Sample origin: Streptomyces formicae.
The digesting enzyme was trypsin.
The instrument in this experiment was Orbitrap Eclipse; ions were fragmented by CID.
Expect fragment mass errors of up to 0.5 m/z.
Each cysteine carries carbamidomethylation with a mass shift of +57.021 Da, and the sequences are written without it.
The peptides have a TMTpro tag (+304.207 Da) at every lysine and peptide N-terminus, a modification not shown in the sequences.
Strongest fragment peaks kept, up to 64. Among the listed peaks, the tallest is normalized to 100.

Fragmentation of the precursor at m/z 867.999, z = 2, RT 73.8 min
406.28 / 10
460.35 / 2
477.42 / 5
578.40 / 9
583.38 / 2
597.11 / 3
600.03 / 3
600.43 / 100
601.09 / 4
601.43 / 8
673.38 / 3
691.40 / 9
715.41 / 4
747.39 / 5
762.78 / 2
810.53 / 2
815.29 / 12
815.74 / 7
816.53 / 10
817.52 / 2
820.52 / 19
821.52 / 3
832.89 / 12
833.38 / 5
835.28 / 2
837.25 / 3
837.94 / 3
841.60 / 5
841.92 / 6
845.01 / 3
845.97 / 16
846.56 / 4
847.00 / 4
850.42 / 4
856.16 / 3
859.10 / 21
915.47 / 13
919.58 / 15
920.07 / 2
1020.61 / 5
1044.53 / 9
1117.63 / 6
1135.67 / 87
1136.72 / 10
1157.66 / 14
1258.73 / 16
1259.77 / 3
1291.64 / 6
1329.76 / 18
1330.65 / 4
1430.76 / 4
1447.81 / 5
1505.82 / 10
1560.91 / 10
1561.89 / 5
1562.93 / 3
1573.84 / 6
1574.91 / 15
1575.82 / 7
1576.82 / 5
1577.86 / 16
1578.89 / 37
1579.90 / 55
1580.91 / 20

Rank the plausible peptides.
TATLEVTDGVGVIR (confidence 0.99)

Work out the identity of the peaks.
406.28 b1
477.42 b2
578.40 b3
583.38 y6-17
600.43 y6
673.38 b4-18
691.40 b4
715.41 y7
816.53 y8
817.52 y8 13C
820.52 b5
821.52 b5 13C
859.10 p-18^2
915.47 y9
919.58 b6
1020.61 b7
1044.53 y10
1117.63 b8-18
1135.67 b8
1136.72 b8 13C
1157.66 y11
1258.73 y12
1259.77 y12 13C
1291.64 b10
1329.76 y13
1430.76 b12-17
1447.81 b12
1560.91 b13
1561.89 b13 13C

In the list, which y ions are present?
y6, y7, y8, y9, y10, y11, y12 and y13.

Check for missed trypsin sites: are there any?
No missed cleavages.